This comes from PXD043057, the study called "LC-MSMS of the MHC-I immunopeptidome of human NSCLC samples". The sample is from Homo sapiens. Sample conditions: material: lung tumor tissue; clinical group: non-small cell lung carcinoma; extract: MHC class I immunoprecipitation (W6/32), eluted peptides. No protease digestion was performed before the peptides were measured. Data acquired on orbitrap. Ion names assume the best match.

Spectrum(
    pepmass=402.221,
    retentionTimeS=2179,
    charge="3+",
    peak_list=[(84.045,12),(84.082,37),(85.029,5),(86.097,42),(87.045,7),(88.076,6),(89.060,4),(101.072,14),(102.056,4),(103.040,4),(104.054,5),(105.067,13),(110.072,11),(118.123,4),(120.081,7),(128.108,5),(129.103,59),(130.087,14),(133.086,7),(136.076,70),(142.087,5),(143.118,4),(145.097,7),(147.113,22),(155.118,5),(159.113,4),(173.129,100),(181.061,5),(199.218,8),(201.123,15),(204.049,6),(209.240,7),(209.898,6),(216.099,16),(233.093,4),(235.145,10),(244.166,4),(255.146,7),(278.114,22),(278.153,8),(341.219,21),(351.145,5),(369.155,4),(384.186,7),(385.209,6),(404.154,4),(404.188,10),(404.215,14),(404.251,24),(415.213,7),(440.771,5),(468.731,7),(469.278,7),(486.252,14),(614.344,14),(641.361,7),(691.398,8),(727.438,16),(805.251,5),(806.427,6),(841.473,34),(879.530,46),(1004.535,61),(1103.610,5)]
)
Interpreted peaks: 147.11 = y1 +K, 278.15 = y2 +M, 415.21 = y3 +H, 486.25 = y4 +A, 614.34 = y5 +K, 841.47 = y7 +NL, 1004.54 = y8 +Y, 1103.61 = y9 +V, 201.12 = b2 +TV, 129.10 = y1-H2O, 130.09 = y1-NH3, 173.13 = a2, 278.11 = internal YN, 84.08 = Imm-K-NH3, 86.10 = Imm-L/I, 104.05 = Imm-M, 110.07 = Imm-H, 136.08 = Imm-Y
Match: TVYNLKAHMK
How sure: 99%
Modifications: none; Formula: C54H89N15O14S; Calculated monoisotopic mass: 1203.6434 Da; Intensity explained: 58%; Bonds covered: 8 of 9